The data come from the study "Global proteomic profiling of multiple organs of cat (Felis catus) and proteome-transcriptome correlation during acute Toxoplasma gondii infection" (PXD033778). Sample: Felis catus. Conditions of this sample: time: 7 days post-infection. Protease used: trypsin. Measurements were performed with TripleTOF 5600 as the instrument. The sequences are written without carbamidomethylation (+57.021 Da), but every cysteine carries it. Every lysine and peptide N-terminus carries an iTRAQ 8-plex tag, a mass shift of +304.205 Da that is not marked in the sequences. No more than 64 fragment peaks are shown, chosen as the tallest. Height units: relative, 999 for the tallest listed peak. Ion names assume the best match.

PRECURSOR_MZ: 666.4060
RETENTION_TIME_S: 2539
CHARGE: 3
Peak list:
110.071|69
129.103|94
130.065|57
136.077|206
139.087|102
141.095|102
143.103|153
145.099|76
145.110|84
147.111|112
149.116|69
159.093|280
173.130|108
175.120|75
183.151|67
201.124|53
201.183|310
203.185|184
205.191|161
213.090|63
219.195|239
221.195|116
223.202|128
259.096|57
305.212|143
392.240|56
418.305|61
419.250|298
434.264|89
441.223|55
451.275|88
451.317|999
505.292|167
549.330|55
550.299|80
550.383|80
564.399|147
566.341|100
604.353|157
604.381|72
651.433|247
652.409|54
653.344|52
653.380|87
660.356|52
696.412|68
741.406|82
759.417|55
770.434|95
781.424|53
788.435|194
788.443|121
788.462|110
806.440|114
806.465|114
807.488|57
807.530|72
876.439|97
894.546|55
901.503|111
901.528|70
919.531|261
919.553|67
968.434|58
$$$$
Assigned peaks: y1 at 451.317 | y2 at 564.399 | y3 at 651.433 | y5 at 807.530 | y6 at 894.546 | b2 at 505.292 | b3 at 604.353 | b5 at 806.465 | b6 at 919.531 | b5-H2O at 788.443 | b6-H2O at 901.528 | cleaved tag at 305.212
Best match: EAVTTLIASGVSIK, probability 0.99
Theoretical neutral mass: 1996.2030 Da | Mass error: -3.4 ppm | Matched intensity: 32% | Backbone bonds with an ion: 9 of 13 | From protein: Calcium-transporting ATPase (ATP2C1, A0ABI7ZIJ7) | Taxon: Felis catus